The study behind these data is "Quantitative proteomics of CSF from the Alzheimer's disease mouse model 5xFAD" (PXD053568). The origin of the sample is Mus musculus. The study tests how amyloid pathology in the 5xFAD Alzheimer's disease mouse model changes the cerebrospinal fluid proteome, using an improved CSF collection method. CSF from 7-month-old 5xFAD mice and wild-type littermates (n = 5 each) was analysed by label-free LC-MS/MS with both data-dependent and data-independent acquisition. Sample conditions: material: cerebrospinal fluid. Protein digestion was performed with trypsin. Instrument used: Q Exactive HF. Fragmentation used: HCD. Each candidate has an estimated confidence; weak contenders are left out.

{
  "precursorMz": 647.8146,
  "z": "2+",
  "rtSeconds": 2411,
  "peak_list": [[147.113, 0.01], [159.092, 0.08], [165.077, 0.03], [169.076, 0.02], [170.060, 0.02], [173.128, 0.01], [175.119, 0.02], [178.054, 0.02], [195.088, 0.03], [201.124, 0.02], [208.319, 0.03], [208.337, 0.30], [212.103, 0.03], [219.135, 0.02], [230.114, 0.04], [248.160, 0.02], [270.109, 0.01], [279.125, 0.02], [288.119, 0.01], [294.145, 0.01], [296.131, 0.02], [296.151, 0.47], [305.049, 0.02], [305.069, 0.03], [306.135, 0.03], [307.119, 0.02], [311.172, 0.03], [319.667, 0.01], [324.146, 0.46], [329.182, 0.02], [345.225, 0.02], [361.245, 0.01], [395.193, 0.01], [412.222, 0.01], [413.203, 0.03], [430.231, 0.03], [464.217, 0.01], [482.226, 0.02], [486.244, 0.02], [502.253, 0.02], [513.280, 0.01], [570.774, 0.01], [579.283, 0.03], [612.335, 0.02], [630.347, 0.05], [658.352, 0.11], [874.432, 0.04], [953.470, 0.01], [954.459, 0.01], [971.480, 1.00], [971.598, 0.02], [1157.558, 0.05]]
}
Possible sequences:
- HWPSEPSEAVR, confident
Theoretical neutral mass: 1293.6102 Da | Backbone bonds with an ion: 6 of 10 | Protein: Dystroglycan 1 (Dag1, Q62165) | Residues: 28-38 | Precursor neutral mass: 1293.615 Da | Cleavage: one end was not made by the enzyme
Fragment assignments: y9 = 971.480, a2 = 296.151, b2 = 324.146, y6 = 658.352, imm(W) = 159.092, y10 = 1157.558, y8 = 874.432, y10²⁺ = 579.283, b2-H2O = 306.135, y9²⁺ = 486.244, y1 = 175.119, y3 = 345.225, y9-H2O = 953.470, y9-NH3 = 954.459, y10-NH3²⁺ = 570.774, int. SEA = 288.119, int. SEA-H2O = 270.109